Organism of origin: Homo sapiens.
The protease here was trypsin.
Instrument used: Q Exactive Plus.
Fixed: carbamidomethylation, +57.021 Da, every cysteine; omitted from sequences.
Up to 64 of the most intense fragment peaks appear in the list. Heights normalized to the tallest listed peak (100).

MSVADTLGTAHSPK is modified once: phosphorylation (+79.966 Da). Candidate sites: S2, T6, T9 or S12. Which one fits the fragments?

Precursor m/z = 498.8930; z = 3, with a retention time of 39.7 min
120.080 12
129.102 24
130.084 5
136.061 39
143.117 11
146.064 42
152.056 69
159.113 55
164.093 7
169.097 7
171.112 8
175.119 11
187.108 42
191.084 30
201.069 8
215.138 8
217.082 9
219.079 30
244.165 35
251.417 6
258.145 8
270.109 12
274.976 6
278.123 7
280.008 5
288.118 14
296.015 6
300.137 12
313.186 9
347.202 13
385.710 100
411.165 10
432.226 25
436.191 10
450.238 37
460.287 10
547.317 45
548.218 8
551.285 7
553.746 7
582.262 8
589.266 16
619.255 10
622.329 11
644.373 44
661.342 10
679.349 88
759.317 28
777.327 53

The site that agrees with y3 at 411.165, y4 at 548.218 and y5 at 619.255 is S12 and not T9. ion(s): y3 at 411.165, y5 at 619.255 and y7 at 777.327 | fits: S12 | does not fit: T6. For b2 at 219.079, y11 2+ at 589.266 and y7 at 777.327, S12 gives a match and placement on S2 gives none. Site = S12; peptide = MSVADTLGTAHS[+79.9663]PK.

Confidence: 99%
Fragment ions: 244.165 = y2, 411.165 = y3, 548.218 = y4, 619.255 = y5, 777.327 = y7, 553.746 = y10 2+, 589.266 = y11 2+, 219.079 = b2, 129.102 = y1-H2O, 130.084 = y1-NH3, 313.186 = y3-H3PO4, 622.329 = y6-H3PO4, 679.349 = y7-H3PO4, 759.317 = y7-H2O, 201.069 = b2-H2O, 300.137 = b3-H2O, 191.084 = a2, 258.145 = internal SVA, 270.109 = internal ADT-H2O, 288.118 = internal ADT